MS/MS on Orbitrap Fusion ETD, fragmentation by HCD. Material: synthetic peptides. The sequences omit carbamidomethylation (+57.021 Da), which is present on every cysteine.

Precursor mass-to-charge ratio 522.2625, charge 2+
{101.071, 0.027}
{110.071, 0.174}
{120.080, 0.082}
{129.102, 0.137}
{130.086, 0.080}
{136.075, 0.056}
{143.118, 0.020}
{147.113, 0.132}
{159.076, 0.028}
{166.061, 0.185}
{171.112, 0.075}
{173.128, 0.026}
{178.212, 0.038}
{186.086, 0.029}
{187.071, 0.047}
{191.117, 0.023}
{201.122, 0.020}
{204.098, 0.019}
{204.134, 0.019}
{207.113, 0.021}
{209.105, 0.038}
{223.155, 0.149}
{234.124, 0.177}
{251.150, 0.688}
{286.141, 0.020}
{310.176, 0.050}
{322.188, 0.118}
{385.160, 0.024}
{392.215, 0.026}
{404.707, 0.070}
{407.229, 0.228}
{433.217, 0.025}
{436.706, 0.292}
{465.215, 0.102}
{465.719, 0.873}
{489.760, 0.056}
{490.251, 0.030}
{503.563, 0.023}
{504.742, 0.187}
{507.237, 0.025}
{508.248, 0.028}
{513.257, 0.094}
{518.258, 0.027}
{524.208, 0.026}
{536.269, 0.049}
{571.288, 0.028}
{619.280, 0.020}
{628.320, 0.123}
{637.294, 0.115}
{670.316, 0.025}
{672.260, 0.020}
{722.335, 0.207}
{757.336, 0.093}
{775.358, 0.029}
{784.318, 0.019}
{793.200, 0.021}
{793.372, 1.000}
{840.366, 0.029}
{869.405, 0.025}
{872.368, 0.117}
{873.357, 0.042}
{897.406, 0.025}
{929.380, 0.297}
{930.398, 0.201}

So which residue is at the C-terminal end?
Lysine, written K.

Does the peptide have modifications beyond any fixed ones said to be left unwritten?
No, nothing to report.

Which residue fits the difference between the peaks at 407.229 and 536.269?
The spacing comes out at 129.040. That corresponds to glutamate (E), residue mass 129.043.

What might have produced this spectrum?
LHAGEEPYK [high]

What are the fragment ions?
793.372 [y7], 465.719 [y8++], 251.150 [b2], 407.229 [y3], 722.335 [y6], 110.071 [immonium H], 223.155 [a2], 129.102 [y1-H2O], 147.113 [y1], 322.188 [b3], 637.294 [b6], 513.257 [precursor-H2O++], 130.086 [y1-NH3], 136.075 [immonium Y], 310.176 [y2], 536.269 [y4], 187.071 [int(GE)], 209.105 [int(HA)], 775.358 [y7-H2O], 508.248 [b5], 159.076 [int(GE-CO)], 518.258 [y4-H2O], 897.406 [b8], 869.405 [a8], 619.280 [b6-H2O]

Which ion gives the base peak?
Peak at m/z 793.372, assigned y7: the last 7 residues (AGEEPYK), charge 1+.

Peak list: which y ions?
y1, y2, y3, y4, y6, y7 and y8.

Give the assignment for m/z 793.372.
Identity of m/z 793.372: y7 - the last 7 residues (AGEEPYK), charge 1+.